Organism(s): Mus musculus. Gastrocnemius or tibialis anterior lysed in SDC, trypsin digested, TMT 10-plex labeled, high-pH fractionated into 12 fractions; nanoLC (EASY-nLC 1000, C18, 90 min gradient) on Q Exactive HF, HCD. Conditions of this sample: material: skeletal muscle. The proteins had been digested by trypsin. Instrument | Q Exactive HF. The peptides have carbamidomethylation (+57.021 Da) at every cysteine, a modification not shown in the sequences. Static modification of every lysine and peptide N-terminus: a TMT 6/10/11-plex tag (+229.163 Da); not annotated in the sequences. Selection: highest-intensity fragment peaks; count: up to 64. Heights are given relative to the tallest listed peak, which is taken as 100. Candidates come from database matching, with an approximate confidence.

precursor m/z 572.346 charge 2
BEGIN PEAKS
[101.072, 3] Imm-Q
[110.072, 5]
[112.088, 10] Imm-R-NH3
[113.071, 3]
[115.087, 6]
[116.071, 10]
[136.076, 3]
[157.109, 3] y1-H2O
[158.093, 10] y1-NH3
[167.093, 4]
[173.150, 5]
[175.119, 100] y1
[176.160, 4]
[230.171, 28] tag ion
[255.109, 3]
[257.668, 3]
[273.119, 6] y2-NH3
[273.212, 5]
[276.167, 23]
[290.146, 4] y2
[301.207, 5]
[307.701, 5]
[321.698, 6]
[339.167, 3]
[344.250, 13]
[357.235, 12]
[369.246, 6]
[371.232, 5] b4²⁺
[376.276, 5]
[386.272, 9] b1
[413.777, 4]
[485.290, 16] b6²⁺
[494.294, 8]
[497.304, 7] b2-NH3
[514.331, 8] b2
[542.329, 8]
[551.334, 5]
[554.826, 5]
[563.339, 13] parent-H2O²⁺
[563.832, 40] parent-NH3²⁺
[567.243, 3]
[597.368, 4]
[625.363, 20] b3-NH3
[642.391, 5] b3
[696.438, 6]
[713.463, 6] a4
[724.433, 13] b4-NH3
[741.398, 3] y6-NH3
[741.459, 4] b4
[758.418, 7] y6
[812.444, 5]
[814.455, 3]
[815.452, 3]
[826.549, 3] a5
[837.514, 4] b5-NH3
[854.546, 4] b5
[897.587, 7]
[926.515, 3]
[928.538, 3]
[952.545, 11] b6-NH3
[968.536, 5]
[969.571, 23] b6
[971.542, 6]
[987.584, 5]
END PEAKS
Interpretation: RQQVLDR (99%)
Modifications: only the fixed ones
Bond coverage: 6 of 6
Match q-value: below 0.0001
From protein: Spectrin alpha chain, non-erythrocytic 1 (Sptan1, P16546)
Precursor neutral mass: 1142.677 Da
Order taken from the database: none